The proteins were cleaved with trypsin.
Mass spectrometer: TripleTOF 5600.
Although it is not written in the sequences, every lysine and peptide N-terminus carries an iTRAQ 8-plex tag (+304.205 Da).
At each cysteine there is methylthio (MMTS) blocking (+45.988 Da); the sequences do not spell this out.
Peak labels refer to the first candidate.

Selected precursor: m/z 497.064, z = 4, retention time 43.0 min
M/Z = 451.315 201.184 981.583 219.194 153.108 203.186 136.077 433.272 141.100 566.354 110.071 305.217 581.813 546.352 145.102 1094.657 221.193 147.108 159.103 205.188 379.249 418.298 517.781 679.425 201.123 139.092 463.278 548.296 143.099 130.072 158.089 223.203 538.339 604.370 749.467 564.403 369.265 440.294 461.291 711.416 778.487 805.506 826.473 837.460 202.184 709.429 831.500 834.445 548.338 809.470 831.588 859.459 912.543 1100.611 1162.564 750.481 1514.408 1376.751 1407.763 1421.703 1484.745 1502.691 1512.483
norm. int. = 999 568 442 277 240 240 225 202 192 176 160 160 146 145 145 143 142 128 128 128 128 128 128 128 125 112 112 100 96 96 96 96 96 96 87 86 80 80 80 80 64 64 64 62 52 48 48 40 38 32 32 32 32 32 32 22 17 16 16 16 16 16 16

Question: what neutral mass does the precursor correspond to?
Take the m/z, subtract 1.00728, multiply what remains by 4, and you get 1984.227 Da.

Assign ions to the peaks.
y1+ (451.315); b3+ (981.583); b4+ (1094.657); y3+ (679.425); b5++ (604.370); y2+ (564.403); b1++ (369.265); b7++ (711.416); y4+ (778.487)

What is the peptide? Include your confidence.
KEDLLVDLK [very strong, 99%]

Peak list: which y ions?
y1, y2, y3 and y4.

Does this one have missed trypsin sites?
The peptide has 1, after K1.

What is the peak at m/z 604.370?
The ion at m/z 604.370 is b5++, corresponding to the first 5 residues (KEDLL), charge 2+.